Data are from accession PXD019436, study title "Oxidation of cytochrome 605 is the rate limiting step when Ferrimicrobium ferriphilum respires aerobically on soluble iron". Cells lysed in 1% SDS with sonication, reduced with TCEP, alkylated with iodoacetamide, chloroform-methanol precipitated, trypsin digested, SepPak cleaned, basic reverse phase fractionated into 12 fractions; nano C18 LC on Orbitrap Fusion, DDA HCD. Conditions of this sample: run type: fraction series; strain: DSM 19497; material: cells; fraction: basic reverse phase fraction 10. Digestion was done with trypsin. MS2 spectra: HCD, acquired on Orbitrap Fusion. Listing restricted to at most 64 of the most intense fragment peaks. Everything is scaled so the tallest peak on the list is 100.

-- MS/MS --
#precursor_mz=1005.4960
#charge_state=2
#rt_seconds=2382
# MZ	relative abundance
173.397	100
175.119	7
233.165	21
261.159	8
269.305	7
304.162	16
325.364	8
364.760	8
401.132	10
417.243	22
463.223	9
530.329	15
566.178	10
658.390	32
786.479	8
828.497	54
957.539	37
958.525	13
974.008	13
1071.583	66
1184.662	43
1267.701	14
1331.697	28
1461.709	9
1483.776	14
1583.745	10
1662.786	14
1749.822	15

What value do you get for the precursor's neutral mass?
2008.977 Da, i.e. (m/z − 1.00728) × 2.

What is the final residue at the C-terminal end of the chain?
Arginine, written R.

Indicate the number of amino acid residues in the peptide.
17 residues long.

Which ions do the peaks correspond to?
175.119 y1 +R
304.162 y2 +E
417.243 y3 +I
530.329 y4 +L
658.390 y5 +Q
828.497 y7 +GL
957.539 y8 +E
1071.583 y9 +N
1184.662 y10 +L
1331.697 y11 +M(ox)
1662.786 y14 +DSE
1749.822 y15 +S
261.159 b2 +FL
463.223 b4 +SD
1267.701 y11-CH4SO
1483.776 y13-CH4SO
233.165 a2

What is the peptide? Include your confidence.
FLSDSEM(ox)LNEGLQLIER
Est. probability: 99%

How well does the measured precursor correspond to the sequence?
The expected m/z is 1005.4961, making the error -0.1 ppm.

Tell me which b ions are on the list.
b2 and b4.

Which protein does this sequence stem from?
Spermatogenesis-associated protein 20-like TRX domain-containing protein (FEAC_24480, A0A0D8FU97), residues 429 to 445.